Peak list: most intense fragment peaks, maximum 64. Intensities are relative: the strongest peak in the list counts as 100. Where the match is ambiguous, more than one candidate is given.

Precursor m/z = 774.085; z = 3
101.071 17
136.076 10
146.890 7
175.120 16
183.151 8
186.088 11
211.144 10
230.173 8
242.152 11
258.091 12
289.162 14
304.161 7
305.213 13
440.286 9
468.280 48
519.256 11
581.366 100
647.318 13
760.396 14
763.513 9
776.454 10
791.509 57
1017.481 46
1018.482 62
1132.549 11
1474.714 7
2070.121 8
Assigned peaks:
m/z 175.12: y1 +R
m/z 289.16: y2 +N
m/z 519.26: y4 +TE
m/z 647.32: y5 +Q
m/z 760.40: y6 +L
m/z 1017.48: y8 +PC[+57.0215]
m/z 468.28: b1 +[+304.2071]-Y
m/z 581.37: b2 +I
m/z 791.51: b4 +PL
m/z 440.29: a1
m/z 763.51: a4
m/z 183.15: IP-CO internal
m/z 186.09: QG internal
m/z 211.14: IP internal
m/z 242.15: IQ internal
m/z 258.09: PC[+57.0215] internal
m/z 101.07: imm. Q
m/z 136.08: imm. Y
Peptide candidates:
1) [+304.2071]-YIPLIQGVDPC[+57.0215]LQTENR (99%)
Elemental formula: C96[13C]7H167N25[15N]2O31S | Calculated mass: 2319.2218 Da | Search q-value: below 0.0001 | Taxon: Mus musculus | Observed mass: 2319.233 Da

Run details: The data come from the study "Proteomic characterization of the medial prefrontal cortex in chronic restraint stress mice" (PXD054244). Sample source (organism): Mus musculus. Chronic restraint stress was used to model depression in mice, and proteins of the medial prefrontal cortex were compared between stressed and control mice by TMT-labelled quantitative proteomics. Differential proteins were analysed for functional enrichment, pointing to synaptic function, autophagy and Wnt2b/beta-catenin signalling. The sample: material: medial prefrontal cortex. The protein sample was treated with trypsin for digestion. Source instrument: Orbitrap Fusion Lumos.